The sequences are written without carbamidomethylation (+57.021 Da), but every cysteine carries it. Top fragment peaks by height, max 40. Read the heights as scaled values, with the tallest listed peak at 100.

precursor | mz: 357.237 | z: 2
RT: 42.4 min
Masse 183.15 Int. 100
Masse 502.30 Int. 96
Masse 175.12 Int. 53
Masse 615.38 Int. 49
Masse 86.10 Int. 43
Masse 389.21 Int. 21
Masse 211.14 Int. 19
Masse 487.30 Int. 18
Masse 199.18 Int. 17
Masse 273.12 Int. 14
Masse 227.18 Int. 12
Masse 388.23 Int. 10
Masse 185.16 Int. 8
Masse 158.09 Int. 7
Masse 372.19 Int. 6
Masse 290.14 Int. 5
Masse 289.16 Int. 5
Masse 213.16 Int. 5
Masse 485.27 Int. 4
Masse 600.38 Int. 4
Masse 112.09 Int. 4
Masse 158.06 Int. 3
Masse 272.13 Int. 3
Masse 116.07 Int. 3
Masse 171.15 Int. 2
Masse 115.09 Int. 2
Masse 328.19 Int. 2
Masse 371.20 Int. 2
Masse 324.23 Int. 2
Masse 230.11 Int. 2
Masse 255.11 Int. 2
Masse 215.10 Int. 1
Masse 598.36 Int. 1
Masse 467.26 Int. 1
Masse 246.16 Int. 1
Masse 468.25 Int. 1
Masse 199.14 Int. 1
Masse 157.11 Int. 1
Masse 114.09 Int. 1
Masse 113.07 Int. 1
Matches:
- LLVVGGR	firm, 99%
PTMs: none
Backbone bonds with an ion: 5 of 6
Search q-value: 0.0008
Protein: Cyanophycin synthetase (cphA2, Q1LQI6)
Protein's organism: Cupriavidus metallidurans
Observed mass: 712.459 Da
Annotation: 175.12 (y1), 289.16 (y3), 388.23 (y4), 487.30 (y5), 600.38 (y6), 227.18 (b2), 157.11 (y1-H2O), 158.09 (y1-NH3), 272.13 (y3-NH3), 371.20 (y4-NH3), 199.18 (a2), 86.10 (imm(L/I)), 112.09 (imm(R-NH3))

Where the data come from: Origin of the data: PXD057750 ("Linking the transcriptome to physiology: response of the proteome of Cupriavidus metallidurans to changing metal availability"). The material is from Cupriavidus metallidurans CH34. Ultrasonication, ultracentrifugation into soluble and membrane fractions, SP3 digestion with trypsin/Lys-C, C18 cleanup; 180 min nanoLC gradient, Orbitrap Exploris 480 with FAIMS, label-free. The sample: medium: Tris-buffered mineral salt medium with sodium gluconate. Digestion protease: trypsin. Measured on Orbitrap Exploris 480 (HCD).